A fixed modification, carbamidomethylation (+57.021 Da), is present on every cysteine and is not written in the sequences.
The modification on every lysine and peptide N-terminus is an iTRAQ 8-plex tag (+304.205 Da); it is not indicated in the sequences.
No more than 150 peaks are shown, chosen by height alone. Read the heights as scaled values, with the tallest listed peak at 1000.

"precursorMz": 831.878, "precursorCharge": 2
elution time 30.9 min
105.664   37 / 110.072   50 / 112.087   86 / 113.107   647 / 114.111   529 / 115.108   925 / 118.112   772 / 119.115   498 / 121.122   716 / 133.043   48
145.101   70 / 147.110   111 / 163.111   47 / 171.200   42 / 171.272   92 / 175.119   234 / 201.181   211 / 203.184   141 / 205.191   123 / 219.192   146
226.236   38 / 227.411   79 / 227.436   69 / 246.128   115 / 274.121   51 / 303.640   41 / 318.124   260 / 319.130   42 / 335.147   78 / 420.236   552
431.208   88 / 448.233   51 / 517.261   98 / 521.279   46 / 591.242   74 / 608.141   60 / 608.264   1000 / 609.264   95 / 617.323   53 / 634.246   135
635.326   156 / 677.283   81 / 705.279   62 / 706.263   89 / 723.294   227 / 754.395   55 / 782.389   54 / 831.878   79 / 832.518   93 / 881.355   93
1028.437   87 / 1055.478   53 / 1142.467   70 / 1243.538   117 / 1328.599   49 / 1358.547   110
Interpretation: DTNFGTN(deam)CICR
Estimated probability: 99%
Share of listed intensity explained: 81%
Backbone bonds with an ion: 9 of 10
Protein match: Protein BUD31 homolog (BUD31, A0A452EQF8)
Taxon: Capra hircus
Stretches of unproven order: G5-T6
Annotated peaks:
R-17 immonium: 112.087
reporter ion: 113.107
reporter ion: 114.111
reporter ion: 115.108
reporter ion: 118.112
reporter ion: 119.115
reporter ion: 121.122
C(cam) immonium: 133.043
y1: 175.119
int(CI-28): 246.128
int(CI): 274.121
y2-17: 318.124
y2-17 13C: 319.130
y2: 335.147
b1: 420.236
y3-17: 431.208
y3: 448.233
b2: 521.279
y4-17: 591.242
y4: 608.264
y4 13C: 609.264
b3-18: 617.323
b3: 635.326
y5-17: 706.263
y5: 723.294
a4: 754.395
b4: 782.389
p^2: 831.878
y7: 881.355
y8: 1028.437
b7: 1055.478
y9: 1142.467
y10: 1243.538
b9: 1328.599

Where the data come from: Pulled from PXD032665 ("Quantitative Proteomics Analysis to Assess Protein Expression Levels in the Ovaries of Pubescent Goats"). The sample comes from Capra hircus. Experimental condition: strain: Anhui white goat; material: ovary; itraq mix: prepubertal and pubertal ovaries. enzyme=trypsin. The instrument was Q Exactive HF.